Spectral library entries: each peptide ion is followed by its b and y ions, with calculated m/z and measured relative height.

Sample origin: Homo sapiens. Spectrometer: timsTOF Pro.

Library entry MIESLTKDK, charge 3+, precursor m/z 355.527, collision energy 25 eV
262.14:999 y2
820.44:520 y7
461.21:451 b4
402.22:389 b7++
491.28:355 y4
604.37:279 y5
390.23:262 y3
374.17:251 b3
691.40:251 y6
803.43:176 b7

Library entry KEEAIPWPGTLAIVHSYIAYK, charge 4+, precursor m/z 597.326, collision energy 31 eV
766.93:999 y14++
718.40:761 y13++
381.21:733 y3
571.31:666 b5
689.89:514 y12++
668.36:476 b6
647.35:466 b12++
555.28:447 b10++
1164.64:447 y10
744.39:323 y6
980.52:276 y8

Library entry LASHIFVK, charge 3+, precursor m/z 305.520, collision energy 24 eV
393.25:999 y3
322.20:834 y5++
246.18:820 y2
506.33:290 y4
409.22:263 b4
730.42:201 y6

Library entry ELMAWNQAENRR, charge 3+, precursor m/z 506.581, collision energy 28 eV
572.78:999 y9++
444.23:647 y7++
638.30:574 y10++
537.27:542 y8++
887.44:518 y7
374.17:475 b3
445.26:351 y3

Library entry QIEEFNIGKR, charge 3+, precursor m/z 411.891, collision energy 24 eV
360.24:999 y3
863.47:887 y7
496.76:876 y8++
432.24:842 y7++
367.72:797 y6++
734.43:752 y6
587.36:303 y5

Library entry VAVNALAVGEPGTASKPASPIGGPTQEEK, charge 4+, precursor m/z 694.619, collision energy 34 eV
455.26:999 b5
384.22:786 b4
1310.66:771 y13
798.92:720 y16++
795.47:683 b9
366.18:668 y6++
528.27:610 y10++
1019.51:588 y21++
639.38:543 b7
738.45:543 b8
926.48:500 y19++
788.38:470 y7
634.30:455 y5
568.35:375 b6
1055.54:323 y10
845.40:309 y8
958.48:301 y9
533.26:264 y4
731.36:242 y6

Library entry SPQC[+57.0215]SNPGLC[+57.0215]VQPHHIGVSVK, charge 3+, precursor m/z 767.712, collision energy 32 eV
600.85:999 y11++
602.39:727 y6
994.99:713 y18++
473.18:698 b4
871.46:691 y16++
814.44:646 y15++
973.56:580 y9
674.26:558 b6
246.18:529 y2
1059.02:529 y19++
914.98:500 y17++
737.40:478 y13++
680.86:463 y12++
313.15:448 b3
487.28:441 y9++
1360.72:419 y12
489.30:404 y5
1200.51:375 b11
876.51:367 y8
1101.62:360 y10
560.21:330 b5
941.41:301 b9
333.21:294 y3
739.45:257 y7
828.33:184 b8

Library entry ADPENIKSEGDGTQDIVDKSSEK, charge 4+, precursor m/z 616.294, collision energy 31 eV
693.34:999 y6
792.41:819 y7
578.31:729 y5
640.29:521 b6
855.42:521 b8
721.82:459 b14++
428.21:455 b8++
453.25:436 y8++
510.76:412 y9++
625.32:412 y11++
450.22:402 y4
804.37:383 y15++
905.49:284 y8
1020.52:279 y9
847.89:251 y16++
885.41:166 b17++
653.83:95 y12++

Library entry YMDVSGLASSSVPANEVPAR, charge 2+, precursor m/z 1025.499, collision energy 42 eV
853.45:999 y8
653.26:850 b6
837.38:694 b8
1011.45:655 b10
410.14:636 b3
571.32:603 y5
1126.59:460 y11
596.24:448 b5
1039.55:448 y10
442.28:409 y4
509.21:357 b4
685.36:350 y6
952.52:344 y9
1213.62:337 y12
343.21:175 y3
1197.55:162 b12
1284.65:156 y13
1098.48:71 b11
766.34:58 b7

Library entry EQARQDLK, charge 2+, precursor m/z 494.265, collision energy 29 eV
260.20:999 y2
730.42:966 y6
503.28:736 y4
375.22:593 y3
728.33:571 b6

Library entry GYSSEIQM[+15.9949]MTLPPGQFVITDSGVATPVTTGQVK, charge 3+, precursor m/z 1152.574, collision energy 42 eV
1100.09:999 y22++
1207.15:988 y24++
730.88:893 y15++
524.20:733 b5
1001.56:595 y10
431.26:553 y4
1144.46:553 b10
829.48:500 y8
1466.76:468 y28++
1257.55:414 b11
930.53:330 y9

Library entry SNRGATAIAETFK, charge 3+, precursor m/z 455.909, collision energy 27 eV
440.74:999 y8++
390.22:901 y7++
779.43:657 y7
354.70:586 y6++
486.25:565 b10++
486.24:532 b5
587.29:527 b6
880.48:429 y8
294.18:423 y2
708.39:304 y6
595.31:293 y5
415.20:266 b4
476.26:250 y9++

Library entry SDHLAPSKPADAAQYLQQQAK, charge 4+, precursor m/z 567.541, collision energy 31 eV
560.28:999 b11++
340.13:613 b3
474.27:500 y4
631.31:450 b13++
524.25:321 b5
632.32:282 y11++
878.47:262 y7
453.21:257 b4
602.33:242 y5